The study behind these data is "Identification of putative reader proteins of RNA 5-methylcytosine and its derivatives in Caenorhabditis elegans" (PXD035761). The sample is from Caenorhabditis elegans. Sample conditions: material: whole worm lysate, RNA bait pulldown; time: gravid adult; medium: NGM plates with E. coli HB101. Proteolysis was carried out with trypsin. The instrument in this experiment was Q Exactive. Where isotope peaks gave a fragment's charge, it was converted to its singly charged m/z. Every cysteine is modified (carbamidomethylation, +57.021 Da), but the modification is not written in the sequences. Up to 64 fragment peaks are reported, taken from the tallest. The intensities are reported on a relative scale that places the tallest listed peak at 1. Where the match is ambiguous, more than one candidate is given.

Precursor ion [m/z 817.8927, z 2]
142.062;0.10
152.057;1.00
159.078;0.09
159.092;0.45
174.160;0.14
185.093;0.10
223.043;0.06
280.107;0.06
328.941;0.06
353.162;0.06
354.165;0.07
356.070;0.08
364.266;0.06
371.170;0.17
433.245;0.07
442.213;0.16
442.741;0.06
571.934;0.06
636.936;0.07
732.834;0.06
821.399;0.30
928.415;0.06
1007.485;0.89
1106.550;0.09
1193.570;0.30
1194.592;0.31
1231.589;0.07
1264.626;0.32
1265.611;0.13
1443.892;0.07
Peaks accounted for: 1007.485 y8, 159.092 immonium W, 1264.626 y11, 1193.570 y10, 821.399 y7, 371.170 b3, 442.213 b4, 185.093 b2, 159.078 internal AS, 1106.550 y9, 353.162 b3-18
Best match: PSWASVWSVTETER (prob. 0.90)
Explained intensity: 53%; Bond coverage: 6 of 13; Protein: Lipoprotein (CELE_Y43F8A.2, Q9U2G6); Measured neutral mass: 1633.771 Da; Residues the ladder does not order: P1-S2, S8-R14